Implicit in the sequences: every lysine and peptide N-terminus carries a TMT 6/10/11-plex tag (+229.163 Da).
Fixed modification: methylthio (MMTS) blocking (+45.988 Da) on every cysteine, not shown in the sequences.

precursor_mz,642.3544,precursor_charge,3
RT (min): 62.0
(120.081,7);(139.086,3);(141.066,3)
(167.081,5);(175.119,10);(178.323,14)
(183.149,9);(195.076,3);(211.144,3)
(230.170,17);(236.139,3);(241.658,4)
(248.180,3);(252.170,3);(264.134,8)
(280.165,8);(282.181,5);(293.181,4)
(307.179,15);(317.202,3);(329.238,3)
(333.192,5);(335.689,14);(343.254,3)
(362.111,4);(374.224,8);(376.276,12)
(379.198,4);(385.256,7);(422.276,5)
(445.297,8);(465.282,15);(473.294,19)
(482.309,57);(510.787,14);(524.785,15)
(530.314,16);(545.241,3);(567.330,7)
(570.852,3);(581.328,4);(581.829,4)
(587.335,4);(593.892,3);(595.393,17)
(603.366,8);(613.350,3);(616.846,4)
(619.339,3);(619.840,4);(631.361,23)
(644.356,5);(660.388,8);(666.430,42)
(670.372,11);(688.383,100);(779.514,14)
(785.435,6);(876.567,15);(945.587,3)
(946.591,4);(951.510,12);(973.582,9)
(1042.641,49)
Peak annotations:
688.383  b6
482.309  y4
1042.641  y10-H3PO4
666.430  y6
631.361  b5
473.294  b3
230.170  whole tag
595.393  y5
530.314  b4
876.567  y8
465.282  y4-NH3
779.514  y7
951.510  b9-H3PO4
670.372  b6-H2O
175.119  y1
183.149  int PI-CO
603.366  a5
660.388  a6
445.297  a3
374.224  b2
385.256  y3
785.435  b7
282.181  int PIA
241.658  y4(2+)
946.591  y9-H3PO4 13C
362.111  int PPS(+79.97)
619.840  y11(2+) 13C
211.144  int PI
945.587  y9-H3PO4
317.202  b1
619.339  y11(2+)
613.350  b5-H2O
Call: SGVGTGPPS(+79.97)PIALPPLR (99%)
Mods: phosphorylation on S9
Bond coverage: 14 of 16
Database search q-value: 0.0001
Taxon: Mus musculus
Residues the ladder does not order: P8-S9, P15-L16

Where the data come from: Organism(s): Mus musculus. Sample conditions: strain: C57BL/6J; material: quadriceps muscle; extract: TiO2 phosphopeptide enrichment (acetyl-lysine flow-through); sex: male; mixed groups: young, aged, aged + Corylin, pooled reference. The peptides result from digestion with trypsin. MS instrument: Orbitrap Fusion Lumos.